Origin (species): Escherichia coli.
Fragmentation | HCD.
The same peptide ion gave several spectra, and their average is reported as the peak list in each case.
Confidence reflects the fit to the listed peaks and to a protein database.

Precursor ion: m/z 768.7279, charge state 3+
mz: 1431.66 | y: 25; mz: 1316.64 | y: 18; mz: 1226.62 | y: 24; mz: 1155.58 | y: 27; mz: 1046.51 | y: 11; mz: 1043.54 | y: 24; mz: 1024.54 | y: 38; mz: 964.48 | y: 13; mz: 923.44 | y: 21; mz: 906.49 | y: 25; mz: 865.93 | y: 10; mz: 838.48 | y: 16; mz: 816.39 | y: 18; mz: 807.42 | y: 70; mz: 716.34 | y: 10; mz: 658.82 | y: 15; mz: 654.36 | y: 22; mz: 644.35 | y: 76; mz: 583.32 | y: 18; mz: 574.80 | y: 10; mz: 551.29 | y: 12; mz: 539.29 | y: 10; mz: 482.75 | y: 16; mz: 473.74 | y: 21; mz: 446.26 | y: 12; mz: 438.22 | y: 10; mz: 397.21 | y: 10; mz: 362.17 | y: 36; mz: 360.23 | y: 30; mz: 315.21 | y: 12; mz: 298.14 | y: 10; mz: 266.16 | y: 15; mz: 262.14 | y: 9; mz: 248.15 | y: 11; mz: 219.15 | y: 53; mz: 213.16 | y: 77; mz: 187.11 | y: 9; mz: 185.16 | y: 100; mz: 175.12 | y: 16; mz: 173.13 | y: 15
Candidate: LVFVDVTVDGSEHVYPMQIR
Confidence: very strong
PTMs: none
Theoretical neutral mass: 2303.1620 Da
Share of listed intensity explained: 60%
Cleavages seen: 12 of 19
Species: Escherichia coli
Order not fixed by the main ion series: L1-V2, T7-V8, G10-E12, P16-I19
Identified fragments:
mz: 1431.66 | y: 25 | ann: y12; mz: 1316.64 | y: 18 | ann: y11; mz: 1226.62 | y: 24 | ann: n/a; mz: 1155.58 | y: 27 | ann: n/a; mz: 1046.51 | y: 11 | ann: y18^2; mz: 1043.54 | y: 24 | ann: y8; mz: 1024.54 | y: 38 | ann: n/a; mz: 964.48 | y: 13 | ann: n/a; mz: 923.44 | y: 21 | ann: y16^2; mz: 906.49 | y: 25 | ann: y7; mz: 865.93 | y: 10 | ann: y15^2; mz: 838.48 | y: 16 | ann: n/a; mz: 816.39 | y: 18 | ann: y14^2; mz: 807.42 | y: 70 | ann: y6; mz: 716.34 | y: 10 | ann: y12^2; mz: 658.82 | y: 15 | ann: y11^2; mz: 654.36 | y: 22 | ann: n/a; mz: 644.35 | y: 76 | ann: y5; mz: 583.32 | y: 18 | ann: n/a; mz: 574.80 | y: 10 | ann: n/a; mz: 551.29 | y: 12 | ann: n/a; mz: 539.29 | y: 10 | ann: n/a; mz: 482.75 | y: 16 | ann: n/a; mz: 473.74 | y: 21 | ann: n/a; mz: 446.26 | y: 12 | ann: n/a; mz: 438.22 | y: 10 | ann: n/a; mz: 397.21 | y: 10 | ann: n/a; mz: 362.17 | y: 36 | ann: internal FVD; mz: 360.23 | y: 30 | ann: b3; mz: 315.21 | y: 12 | ann: n/a; mz: 298.14 | y: 10 | ann: n/a; mz: 266.16 | y: 15 | ann: n/a; mz: 262.14 | y: 9 | ann: n/a; mz: 248.15 | y: 11 | ann: n/a; mz: 219.15 | y: 53 | ann: n/a; mz: 213.16 | y: 77 | ann: b2; mz: 187.11 | y: 9 | ann: n/a; mz: 185.16 | y: 100 | ann: a2; mz: 175.12 | y: 16 | ann: y1; mz: 173.13 | y: 15 | ann: n/a